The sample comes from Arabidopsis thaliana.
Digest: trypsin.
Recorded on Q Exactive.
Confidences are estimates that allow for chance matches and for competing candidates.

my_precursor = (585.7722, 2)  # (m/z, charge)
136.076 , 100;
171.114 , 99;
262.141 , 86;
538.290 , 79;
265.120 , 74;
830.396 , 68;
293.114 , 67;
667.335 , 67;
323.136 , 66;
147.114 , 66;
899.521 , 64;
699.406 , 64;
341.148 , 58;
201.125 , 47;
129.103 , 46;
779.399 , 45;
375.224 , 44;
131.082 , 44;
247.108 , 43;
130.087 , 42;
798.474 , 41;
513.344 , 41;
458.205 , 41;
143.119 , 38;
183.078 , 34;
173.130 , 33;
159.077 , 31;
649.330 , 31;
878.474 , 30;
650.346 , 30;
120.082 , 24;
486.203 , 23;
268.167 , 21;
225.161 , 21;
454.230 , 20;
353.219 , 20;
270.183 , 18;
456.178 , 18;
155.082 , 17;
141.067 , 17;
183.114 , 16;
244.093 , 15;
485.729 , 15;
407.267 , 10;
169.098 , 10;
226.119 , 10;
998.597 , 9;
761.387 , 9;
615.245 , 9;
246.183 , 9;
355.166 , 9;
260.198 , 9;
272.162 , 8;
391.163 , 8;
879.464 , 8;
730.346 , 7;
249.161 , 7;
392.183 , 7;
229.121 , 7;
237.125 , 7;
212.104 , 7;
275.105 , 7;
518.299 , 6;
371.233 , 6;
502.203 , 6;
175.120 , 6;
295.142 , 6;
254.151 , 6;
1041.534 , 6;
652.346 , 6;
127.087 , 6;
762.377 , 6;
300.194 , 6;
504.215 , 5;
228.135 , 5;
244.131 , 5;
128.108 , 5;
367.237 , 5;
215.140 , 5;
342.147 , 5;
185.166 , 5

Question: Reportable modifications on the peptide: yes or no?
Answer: Yes. What should be reported: cyclisation to pyroglutamate on the N-terminus.

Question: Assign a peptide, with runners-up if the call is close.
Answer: [Gln->pyro-Glu]-QAGTYEYLDK (prob. 99%)

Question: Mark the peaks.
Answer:
- 136.076: immonium Y
- 262.141: y2
- 538.290: y4
- 830.396: y6
- 667.335: y5
- 323.136: b4-H2O
- 147.114: y1
- 341.148: b4
- 129.103: y1-H2O
- 375.224: y3
- 130.087: y1-NH3
- 183.078: b2
- 649.330: y5-H2O
- 486.203: b5-H2O
- 456.178: int YEY
- 155.082: a2
- 485.729: y8-H2O++
- 615.245: b6-H2O
- 392.183: int YLD
- 212.104: a3
- 504.215: b5
- 244.131: y2-H2O

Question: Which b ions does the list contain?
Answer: b2, b4 and b5.

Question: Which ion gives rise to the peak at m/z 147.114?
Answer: The identity of the m/z 147.114 peak is y1: the last residue (K), charge 1+.